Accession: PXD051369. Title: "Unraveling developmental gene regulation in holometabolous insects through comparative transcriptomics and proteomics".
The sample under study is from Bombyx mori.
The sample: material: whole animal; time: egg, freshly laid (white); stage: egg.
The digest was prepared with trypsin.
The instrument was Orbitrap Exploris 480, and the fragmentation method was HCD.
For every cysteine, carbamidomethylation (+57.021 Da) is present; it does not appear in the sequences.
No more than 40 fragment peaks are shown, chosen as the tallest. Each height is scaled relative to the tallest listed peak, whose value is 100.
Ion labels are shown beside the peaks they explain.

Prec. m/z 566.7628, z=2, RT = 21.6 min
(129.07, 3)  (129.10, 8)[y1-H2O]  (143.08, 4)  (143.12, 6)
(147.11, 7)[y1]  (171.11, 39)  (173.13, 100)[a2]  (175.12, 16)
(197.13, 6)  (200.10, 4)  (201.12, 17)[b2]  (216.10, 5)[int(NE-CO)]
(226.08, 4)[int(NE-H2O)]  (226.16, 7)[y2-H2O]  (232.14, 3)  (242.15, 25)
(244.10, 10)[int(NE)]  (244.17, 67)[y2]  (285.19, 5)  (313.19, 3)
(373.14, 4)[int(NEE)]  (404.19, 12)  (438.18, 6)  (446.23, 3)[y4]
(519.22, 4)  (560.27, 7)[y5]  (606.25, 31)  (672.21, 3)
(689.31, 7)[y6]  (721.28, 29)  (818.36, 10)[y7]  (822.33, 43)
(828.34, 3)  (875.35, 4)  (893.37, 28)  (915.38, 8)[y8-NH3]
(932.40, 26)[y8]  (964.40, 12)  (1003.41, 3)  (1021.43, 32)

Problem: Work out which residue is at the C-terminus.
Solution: The residue is lysine (K).

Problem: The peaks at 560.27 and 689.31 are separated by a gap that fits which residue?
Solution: Subtraction gives 129.04, which matches the residue mass of glutamate (E) (129.04).

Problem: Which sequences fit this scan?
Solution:
#1 SLNEENSDPK	99%

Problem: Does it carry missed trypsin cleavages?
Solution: No site was missed.